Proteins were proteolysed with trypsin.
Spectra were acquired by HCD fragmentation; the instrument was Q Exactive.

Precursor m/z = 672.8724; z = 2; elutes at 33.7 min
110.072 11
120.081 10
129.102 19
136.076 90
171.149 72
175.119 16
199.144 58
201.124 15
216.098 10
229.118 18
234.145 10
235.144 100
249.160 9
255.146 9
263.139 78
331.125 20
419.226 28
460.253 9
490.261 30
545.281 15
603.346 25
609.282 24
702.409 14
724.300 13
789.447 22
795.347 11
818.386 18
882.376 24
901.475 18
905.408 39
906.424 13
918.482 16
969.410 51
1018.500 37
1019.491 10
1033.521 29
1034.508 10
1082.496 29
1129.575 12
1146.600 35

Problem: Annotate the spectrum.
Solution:
| m/z | ion |
|---|---|
| 234.145 | y2+ |
| 419.226 | y4+ |
| 490.261 | y5+ |
| 603.346 | y6+ |
| 702.409 | y7+ |
| 789.447 | y8+ |
| 918.482 | y9+ |
| 1033.521 | y10+ |
| 1146.600 | y11+ |
| 199.144 | b2+ |
| 129.102 | y1-H2O+ |
| 1129.575 | y11-NH3+ |
| 171.149 | a2+ |

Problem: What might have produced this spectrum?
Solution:
  VVIDESVIAGQSK [99%]

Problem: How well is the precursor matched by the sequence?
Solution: Error in ppm: +0.4 (calculated m/z 672.8721).

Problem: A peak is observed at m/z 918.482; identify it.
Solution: The identity of the m/z 918.482 peak is y9+: the last 9 residues (ESVIAGQSK), charge 1+.

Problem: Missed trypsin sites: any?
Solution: The peptide contains none.